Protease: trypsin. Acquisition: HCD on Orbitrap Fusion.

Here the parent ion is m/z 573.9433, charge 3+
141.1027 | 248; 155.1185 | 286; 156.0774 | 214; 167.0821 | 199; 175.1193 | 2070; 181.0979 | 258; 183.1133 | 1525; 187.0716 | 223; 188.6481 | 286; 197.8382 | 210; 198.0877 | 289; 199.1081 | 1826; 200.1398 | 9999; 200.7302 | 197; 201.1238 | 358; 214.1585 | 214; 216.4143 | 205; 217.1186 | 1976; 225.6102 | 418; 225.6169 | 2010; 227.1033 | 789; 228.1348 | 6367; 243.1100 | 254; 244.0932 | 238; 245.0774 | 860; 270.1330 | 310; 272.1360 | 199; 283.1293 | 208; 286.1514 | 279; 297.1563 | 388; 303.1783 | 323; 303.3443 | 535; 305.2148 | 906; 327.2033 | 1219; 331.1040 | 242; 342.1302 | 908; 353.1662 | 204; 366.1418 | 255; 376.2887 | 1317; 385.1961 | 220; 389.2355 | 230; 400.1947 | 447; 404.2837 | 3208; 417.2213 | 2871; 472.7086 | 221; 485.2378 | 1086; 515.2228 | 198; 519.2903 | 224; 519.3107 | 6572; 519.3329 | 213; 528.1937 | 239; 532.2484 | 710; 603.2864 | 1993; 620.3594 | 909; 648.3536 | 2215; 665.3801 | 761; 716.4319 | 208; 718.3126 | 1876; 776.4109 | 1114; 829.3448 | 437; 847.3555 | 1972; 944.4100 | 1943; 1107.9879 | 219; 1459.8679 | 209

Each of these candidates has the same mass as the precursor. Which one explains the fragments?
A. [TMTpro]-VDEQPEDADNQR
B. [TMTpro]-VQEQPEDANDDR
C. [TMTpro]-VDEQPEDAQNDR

Select A ([TMTpro]-VDEQPEDADNQR).

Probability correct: 0.99
Labelled peaks:
y1: 175.12
internal DA: 187.07
internal PE-CO: 199.11
internal PE: 227.10
internal NQ: 243.11
internal DE: 245.08
y2-NH3: 286.15
y2: 303.18
intact tag: 305.21
internal PED: 342.13
a1: 376.29
y3-NH3: 400.19
b1: 404.28
y3: 417.22
y8++: 472.71
y4-NH3: 515.22
b2: 519.31
internal PEDAD: 528.19
y4: 532.25
y5: 603.29
a3: 620.36
b3: 648.35
y6: 718.31
b4: 776.41
y7-H2O: 829.34
y7: 847.36
y8: 944.41